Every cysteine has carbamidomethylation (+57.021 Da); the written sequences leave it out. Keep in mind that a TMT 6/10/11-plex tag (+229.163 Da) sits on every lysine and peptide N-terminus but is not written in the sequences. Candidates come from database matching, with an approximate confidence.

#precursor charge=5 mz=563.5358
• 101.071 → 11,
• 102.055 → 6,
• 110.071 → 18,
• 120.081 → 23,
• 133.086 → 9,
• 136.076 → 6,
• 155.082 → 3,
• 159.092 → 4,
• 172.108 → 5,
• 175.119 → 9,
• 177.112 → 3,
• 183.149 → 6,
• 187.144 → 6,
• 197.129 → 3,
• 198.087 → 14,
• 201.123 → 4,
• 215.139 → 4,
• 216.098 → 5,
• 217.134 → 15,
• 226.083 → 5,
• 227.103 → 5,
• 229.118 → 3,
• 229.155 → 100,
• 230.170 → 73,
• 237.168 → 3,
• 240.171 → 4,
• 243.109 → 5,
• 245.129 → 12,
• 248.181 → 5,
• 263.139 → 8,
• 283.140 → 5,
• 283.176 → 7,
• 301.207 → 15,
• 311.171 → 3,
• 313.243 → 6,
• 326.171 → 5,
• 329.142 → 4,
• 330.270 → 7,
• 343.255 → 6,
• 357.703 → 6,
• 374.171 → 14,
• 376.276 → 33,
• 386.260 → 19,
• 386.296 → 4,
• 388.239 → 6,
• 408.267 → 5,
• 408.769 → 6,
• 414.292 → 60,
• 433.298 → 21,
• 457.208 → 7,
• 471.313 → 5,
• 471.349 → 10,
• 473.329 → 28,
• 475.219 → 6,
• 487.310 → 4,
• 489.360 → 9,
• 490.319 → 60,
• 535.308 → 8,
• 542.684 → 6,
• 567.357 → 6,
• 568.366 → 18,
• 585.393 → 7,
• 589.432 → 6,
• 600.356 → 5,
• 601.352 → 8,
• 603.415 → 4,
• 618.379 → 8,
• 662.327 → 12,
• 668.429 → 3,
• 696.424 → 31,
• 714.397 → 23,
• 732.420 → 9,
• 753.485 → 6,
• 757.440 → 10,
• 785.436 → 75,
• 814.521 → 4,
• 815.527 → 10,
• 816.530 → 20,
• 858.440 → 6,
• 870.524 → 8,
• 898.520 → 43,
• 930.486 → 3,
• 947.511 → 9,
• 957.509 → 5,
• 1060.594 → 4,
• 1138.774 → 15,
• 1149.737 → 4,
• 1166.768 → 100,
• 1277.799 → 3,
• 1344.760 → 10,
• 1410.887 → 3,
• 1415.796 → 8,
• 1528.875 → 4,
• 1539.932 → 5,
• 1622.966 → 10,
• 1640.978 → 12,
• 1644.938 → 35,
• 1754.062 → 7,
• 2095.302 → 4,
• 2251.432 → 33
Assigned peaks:
y1 +K 376.276
y2 +G 433.298
y3 +G 490.319
y4 +Q 618.379
y5 +N 732.420
y7 +SQ 947.511
y8 +L 1060.594
b1 +A 301.207
b2 +L 414.292
b4 +PG 568.366
b5 +Q 696.424
b7 +LK 1166.768
b9 +PF 1410.887
b10 +E 1539.932
b11 +T 1640.978
b12 +L 1754.062
y4-NH3 601.352
y7-NH3 930.486
b7-NH3 1149.737
b11-H2O 1622.966
a2 386.296
a5 668.429
a7 1138.774
internal QGG 243.109
internal PGQ 283.140
internal PFE 374.171
internal PFET 475.219
internal PGQLK 753.485
imm. Q 101.071
imm. E 102.055
imm. F 120.081
whole tag 230.170
Top candidate: ALPGQLKPFETLLSQNQGGK
Estimated confidence: high
Calculated mass: 2812.6419 Da
Precursor error: +0.2 ppm
Cleavages seen: 15 of 19
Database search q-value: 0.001
Source protein: Glutathione S-transferase P (GSTP1, P09211)
Taxon: Homo sapiens
Observed mass: 2812.643 Da
Order not shown by the fragments: P3-G4, L6-K7, P8-F9, S14-Q15

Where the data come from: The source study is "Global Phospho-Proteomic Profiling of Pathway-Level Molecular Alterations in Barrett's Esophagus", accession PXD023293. Sample from Homo sapiens. Sample conditions: material: esophageal biopsy; multiplexed: Barrett's esophagus, paired adjacent normal and non-Barrett's control biopsies. The digesting enzyme was trypsin. The instrument in this experiment was Q Exactive HF-X. These are deconvoluted peaks, so an ion of higher charge, the precursor included, can appear at its 1+ m/z.